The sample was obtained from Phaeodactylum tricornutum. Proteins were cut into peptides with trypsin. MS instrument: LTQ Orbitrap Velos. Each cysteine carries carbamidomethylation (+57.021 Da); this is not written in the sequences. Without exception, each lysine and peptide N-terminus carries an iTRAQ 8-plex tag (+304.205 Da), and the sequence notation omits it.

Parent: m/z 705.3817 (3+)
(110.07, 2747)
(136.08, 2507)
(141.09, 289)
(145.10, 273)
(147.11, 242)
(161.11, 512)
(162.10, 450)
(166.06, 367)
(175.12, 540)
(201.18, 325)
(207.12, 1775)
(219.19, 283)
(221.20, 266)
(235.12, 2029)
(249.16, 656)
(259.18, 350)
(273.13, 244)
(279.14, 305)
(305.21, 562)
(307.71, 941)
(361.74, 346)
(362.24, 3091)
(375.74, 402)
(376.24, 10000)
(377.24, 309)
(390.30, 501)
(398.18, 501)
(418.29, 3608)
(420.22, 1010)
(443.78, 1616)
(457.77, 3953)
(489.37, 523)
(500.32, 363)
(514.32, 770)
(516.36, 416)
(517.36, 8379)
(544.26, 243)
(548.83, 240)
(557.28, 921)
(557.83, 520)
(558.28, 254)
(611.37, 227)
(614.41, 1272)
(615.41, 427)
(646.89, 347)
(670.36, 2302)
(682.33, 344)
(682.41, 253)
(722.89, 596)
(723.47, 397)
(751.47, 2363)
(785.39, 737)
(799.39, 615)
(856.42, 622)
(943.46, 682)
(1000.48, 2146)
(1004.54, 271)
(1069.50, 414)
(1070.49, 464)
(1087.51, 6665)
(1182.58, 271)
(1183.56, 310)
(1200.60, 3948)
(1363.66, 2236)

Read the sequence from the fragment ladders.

The precursor sits at m/z 705.3817 with charge 3+, so the neutral mass is 2113.123 Da.

y ions, from the C-terminus, starting at water plus a proton (19.018):
y1 175.12: +156.10 = R
y ion 420.22: +245.10 = possibly M + N (order not shown)
y ion 557.28: +137.06 = H
y ion 670.36: +113.08 = L/I
y ion 785.39: +115.03 = D
y ion 856.42: +71.03 = A
y ion 943.46: +87.04 = S
y ion 1000.48: +57.02 = G
y ion 1087.51: +87.03 = S
y ion 1200.60: +113.09 = L/I
y ion 1363.66: +163.06 = Y
From the last y ion to the intact peptide (MH+): 750.47 = a gap, not read here

b fragments, read from the N-terminus, starting with one proton (1.007):
b1 418.29: +417.28 = L/I with the terminal +304.21
b2 517.36: +99.07 = V
b3 614.41: +97.05 = P
b4 751.47: +137.06 = H

These steps get as far as LVPHYLSGSADLH<245.10>R, leaving the gaps open. Read L as L or I.

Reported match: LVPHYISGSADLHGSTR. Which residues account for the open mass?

GST weighs 245.101, for the gap of 245.10.
Its calculated mass is 2113.122 Da, and the precursor gives 2113.123.

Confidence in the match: very strong, 99%
Fragment ions: 110.07 = imm. H | 136.08 = imm. Y | 175.12 = y_1 | 207.12 = int. PH-28 | 235.12 = int. PH | 279.14 = y_5^2 | 305.21 = tag ion | 376.24 = b_4^2 | 390.30 = a_1 | 398.18 = int. PHY | 418.29 = b_1 | 420.22 = y_4 | 457.77 = b_5^2 | 489.37 = a_2 | 514.32 = b_6^2 | 517.36 = b_2 | 544.26 = y_11^2 | 548.83 = b_7-18^2 | 557.28 = y_5 | 557.83 = b_7^2 | 614.41 = b_3 | 670.36 = y_6 | 682.33 = y_13^2 | 722.89 = b_11^2 | 751.47 = b_4 | 785.39 = y_7 | 799.39 = y_15^2 | 856.42 = y_8 | 943.46 = y_9 | 1000.48 = y_10 | 1069.50 = y_11-18 | 1070.49 = y_11-17 | 1087.51 = y_11 | 1182.58 = y_12-18 | 1183.56 = y_12-17 | 1200.60 = y_12 | 1363.66 = y_13